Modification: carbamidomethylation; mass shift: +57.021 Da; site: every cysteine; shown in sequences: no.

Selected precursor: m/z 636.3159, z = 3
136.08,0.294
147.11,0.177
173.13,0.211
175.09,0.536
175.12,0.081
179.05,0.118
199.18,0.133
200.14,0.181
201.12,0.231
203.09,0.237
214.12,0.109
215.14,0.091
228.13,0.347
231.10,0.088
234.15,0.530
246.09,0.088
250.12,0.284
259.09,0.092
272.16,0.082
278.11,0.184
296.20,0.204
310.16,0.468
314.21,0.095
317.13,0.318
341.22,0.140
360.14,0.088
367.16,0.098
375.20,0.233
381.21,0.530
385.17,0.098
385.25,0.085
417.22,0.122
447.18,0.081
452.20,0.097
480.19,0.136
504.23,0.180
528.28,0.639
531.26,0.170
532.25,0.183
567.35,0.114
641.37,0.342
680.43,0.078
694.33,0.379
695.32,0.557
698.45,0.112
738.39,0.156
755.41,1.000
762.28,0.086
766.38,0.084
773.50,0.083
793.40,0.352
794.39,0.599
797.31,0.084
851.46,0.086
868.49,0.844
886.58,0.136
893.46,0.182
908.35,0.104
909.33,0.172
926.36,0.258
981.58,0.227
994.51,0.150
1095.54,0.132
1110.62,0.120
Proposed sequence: AMNYSTEEILNLFFSK (0.99)
Formula: C87H131N19O27S | Calculated monoisotopic mass: 1905.9183 Da | Precursor error: +4.0 ppm | Explained intensity: 60% | Bond coverage: 12 of 15 | Neutral mass: 1905.926 Da
Peak labels:
755.41 → y6
868.49 → y7
528.28 → y4
175.09 → a2
234.15 → y2
381.21 → y3
228.13 → int(LN)
641.37 → y5
317.13 → b3
136.08 → imm Y
250.12 → int(NY-CO)
926.36 → b8
203.09 → b2
375.20 → int(NLF)
981.58 → y8
278.11 → int(NY)
200.14 → int(LN-CO)
147.11 → y1
909.33 → b8-NH3
738.39 → y6-NH3
341.22 → int(ILN)
480.19 → b4
1110.62 → y9
908.35 → b8-H2O
452.20 → a4
259.09 → int(EE)
360.14 → int(TEE)
231.10 → int(TE)
246.09 → int(MN)
851.46 → y7-NH3
797.31 → b7
447.18 → int(STEE)
Probably mixed in: LSLLTGLLTTVVYNQNR, charge 3, m/z 635.70; its peaks: y1 175.12, b2 201.12, b3 314.21, y3 417.22, y4 531.26, y5 694.33, b7 698.45, y6 793.40

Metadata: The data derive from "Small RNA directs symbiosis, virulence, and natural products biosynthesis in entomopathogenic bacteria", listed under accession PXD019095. Origin (species): Photorhabdus laumondii. Protein cleavage by trypsin. Spectra from Q Exactive.